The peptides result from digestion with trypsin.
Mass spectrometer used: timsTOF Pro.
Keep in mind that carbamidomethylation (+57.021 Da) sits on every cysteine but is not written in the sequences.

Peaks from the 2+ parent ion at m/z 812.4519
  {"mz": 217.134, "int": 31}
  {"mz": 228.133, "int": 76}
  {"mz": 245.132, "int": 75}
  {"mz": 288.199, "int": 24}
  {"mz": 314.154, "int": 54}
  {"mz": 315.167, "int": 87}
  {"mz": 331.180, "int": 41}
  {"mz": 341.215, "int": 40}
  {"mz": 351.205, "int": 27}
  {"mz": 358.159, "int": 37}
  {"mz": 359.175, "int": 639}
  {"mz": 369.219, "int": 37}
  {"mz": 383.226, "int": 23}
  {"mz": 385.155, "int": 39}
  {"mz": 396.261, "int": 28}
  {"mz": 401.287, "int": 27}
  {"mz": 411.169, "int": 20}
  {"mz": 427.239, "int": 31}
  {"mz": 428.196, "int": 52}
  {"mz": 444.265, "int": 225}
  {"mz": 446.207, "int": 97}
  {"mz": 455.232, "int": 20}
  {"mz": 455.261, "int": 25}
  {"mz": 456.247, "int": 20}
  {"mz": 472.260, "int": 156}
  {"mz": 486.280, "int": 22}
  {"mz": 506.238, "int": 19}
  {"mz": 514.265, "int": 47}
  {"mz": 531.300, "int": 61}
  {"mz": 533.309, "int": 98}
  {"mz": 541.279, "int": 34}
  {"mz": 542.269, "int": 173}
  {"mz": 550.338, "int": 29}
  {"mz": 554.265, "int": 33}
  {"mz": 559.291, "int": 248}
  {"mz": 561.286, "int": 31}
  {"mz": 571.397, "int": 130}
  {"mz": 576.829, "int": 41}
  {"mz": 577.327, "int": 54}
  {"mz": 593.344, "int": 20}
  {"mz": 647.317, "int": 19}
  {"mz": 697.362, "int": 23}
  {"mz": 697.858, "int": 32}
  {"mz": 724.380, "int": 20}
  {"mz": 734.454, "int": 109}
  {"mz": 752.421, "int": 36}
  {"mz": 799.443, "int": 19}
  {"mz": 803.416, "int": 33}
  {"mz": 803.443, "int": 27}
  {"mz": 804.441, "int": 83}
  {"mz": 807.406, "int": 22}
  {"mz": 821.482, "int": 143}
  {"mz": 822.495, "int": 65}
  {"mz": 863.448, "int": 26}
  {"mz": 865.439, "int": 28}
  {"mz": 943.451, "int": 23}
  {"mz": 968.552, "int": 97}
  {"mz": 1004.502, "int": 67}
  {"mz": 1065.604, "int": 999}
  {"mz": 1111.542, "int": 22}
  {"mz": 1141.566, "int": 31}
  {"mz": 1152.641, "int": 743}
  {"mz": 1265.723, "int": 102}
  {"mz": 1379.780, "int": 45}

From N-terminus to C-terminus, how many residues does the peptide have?
Number of residues: 14.

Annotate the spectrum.
y9+ = 1065.604; y10+ = 1152.641; b3+ = 359.175; b5+ = 559.291; a4+ = 444.265; b5-NH3+ = 542.269; b4+ = 472.260; y7+ = 821.482; y5+ = 571.397; y6+ = 734.454; y11+ = 1265.723; y9++ = 533.309; y8+ = 968.552; int. NIS = 315.167; int. LN = 228.133; b2+ = 245.132; y10++ M+1 = 577.327; y12+ = 1379.780; y10++ = 576.829; a3+ = 331.180; b5-H2O+ = 541.279; b7+ = 803.416; a2+ = 217.134; precursor-H2O++ = 803.443; y3+ = 401.287; y2+ = 288.199; b4-NH3+ = 455.232

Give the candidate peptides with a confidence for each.
MLNISPFSYGLIIR, secure, 99%

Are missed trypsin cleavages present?
No, none.

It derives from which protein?
60S acidic ribosomal protein P0 (EDS130_LOCUS14652, A0A815GQA7, Adineta ricciae), residues 177 to 190; number of other genes with the same peptide: 3.

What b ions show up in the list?
b2, b3, b4, b5 and b7.